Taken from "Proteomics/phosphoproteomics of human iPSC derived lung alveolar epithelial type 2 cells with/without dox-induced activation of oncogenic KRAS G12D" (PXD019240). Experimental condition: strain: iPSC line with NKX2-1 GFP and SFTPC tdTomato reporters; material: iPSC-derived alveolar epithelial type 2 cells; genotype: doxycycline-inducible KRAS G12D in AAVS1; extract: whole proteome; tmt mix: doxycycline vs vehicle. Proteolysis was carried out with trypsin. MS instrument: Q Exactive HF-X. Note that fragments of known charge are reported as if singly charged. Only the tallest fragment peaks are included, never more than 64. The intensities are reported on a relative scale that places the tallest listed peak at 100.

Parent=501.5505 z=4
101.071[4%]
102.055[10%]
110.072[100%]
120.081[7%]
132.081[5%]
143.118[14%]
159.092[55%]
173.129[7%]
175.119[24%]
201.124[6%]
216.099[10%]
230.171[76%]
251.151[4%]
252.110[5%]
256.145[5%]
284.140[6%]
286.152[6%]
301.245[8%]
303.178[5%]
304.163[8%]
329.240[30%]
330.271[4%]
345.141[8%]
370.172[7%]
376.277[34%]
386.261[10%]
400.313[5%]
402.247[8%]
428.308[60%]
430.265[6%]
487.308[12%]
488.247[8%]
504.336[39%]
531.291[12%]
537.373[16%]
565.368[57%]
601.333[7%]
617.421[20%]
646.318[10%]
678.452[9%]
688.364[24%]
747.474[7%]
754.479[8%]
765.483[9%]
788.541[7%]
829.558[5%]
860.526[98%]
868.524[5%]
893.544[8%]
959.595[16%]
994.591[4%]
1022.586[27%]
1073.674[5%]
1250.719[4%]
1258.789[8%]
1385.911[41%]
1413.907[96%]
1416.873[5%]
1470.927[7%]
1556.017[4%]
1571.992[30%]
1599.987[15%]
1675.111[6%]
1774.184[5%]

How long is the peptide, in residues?
A total of 13 residues.

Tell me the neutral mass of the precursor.
From (m/z − 1.00728) × 4 we get 2002.173 Da.

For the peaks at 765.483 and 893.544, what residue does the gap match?
The interval measures 128.061 and matches glutamine (Q), residue mass 128.059.

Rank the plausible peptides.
{"[+229.1629]-VVHLSQEINHLQK[+229.1629]": 0.99}

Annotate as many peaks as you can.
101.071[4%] imm Q
102.055[10%] imm E
110.072[100%] imm H
120.081[7%] ?
132.081[5%] ?
143.118[14%] ?
159.092[55%] ?
173.129[7%] ?
175.119[24%] ?
201.124[6%] ?
216.099[10%] ?
230.171[76%] tag ion
251.151[4%] ?
252.110[5%] ?
256.145[5%] ?
284.140[6%] ?
286.152[6%] ?
301.245[8%] a1
303.178[5%] ?
304.163[8%] ?
329.240[30%] b1
330.271[4%] ?
345.141[8%] int. SQE
370.172[7%] ?
376.277[34%] y1
386.261[10%] ?
400.313[5%] a2
402.247[8%] ?
428.308[60%] b2
430.265[6%] ?
487.308[12%] y2-NH3
488.247[8%] ?
504.336[39%] y2
531.291[12%] ?
537.373[16%] a3
565.368[57%] b3
601.333[7%] ?
617.421[20%] y3
646.318[10%] ?
678.452[9%] b4
688.364[24%] ?
747.474[7%] b5-H2O
754.479[8%] y4
765.483[9%] b5
788.541[7%] ?
829.558[5%] ?
860.526[98%] ?
868.524[5%] y5
893.544[8%] b6
959.595[16%] ?
994.591[4%] a7
1022.586[27%] b7
1073.674[5%] ?
1250.719[4%] ?
1258.789[8%] ?
1385.911[41%] ?
1413.907[96%] ?
1416.873[5%] ?
1470.927[7%] ?
1556.017[4%] ?
1571.992[30%] ?
1599.987[15%] ?
1675.111[6%] ?
1774.184[5%] ?

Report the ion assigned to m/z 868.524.
m/z 868.524 is identified as y5, representing the last 5 residues (NHLQK), charge 1+.

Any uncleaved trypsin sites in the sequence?
Count: 0.

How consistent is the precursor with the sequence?
The calculated m/z is 501.5505, so the error is 0.0 ppm.

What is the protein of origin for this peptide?
Unconventional myosin-Vc (MYO5C, Q9NQX4), residues 1173 to 1185.